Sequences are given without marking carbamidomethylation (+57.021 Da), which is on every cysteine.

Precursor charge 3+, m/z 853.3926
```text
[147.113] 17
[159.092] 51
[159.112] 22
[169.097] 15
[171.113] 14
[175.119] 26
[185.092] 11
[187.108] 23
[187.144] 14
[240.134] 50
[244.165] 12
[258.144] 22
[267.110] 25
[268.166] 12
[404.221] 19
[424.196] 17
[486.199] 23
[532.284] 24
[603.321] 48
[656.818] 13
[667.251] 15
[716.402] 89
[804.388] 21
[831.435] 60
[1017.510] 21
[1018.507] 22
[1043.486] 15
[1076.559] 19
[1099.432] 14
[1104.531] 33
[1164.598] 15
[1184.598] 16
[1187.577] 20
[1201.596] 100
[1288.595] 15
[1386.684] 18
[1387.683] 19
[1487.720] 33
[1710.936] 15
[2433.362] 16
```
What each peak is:
imm W 159.092
a2 159.112
b2-H2O 169.097
y1 175.119
PS internal 185.092
b2 187.108
b3-H2O 240.134
b3 258.144
EH internal 267.110
y3 404.221
HTGQ internal 424.196
PSWD internal 486.199
y4 532.284
y5 603.321
y11-NH3++ 656.818
y6 716.402
y14-NH3++ 804.388
y7 831.435
y8 1017.510
y8 isotope 1018.507
y9 1104.531
y10 1201.596
y12 1386.684
y12 isotope 1387.683
y13 1487.720
ID: VSATEWMEHTGQPSWDLAQTQR (near certain, 99%)
PTMs: none
Theoretical neutral mass: 2557.1656 Da
Precursor error: -3.8 ppm
Explained intensity: 78%
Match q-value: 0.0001
From protein: NADPH dehydrogenase (MMYC01_202333, A0A175WDL9)
Protein positions: 272-293

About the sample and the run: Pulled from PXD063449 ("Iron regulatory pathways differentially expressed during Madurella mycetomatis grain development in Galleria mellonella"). Sample origin: Madurella mycetomatis. Sample conditions: strain: MM55; material: mycelia; treatment: iron limitation; time: 7 days; medium: iron-deplete yeast nitrogen base with glucose and glutamine, pH 6.5; extract: SDS lysate, FASP tryptic digest. Cleavage enzyme: trypsin. The peptide ions were fragmented by HCD; the mass spectrometer was Q Exactive.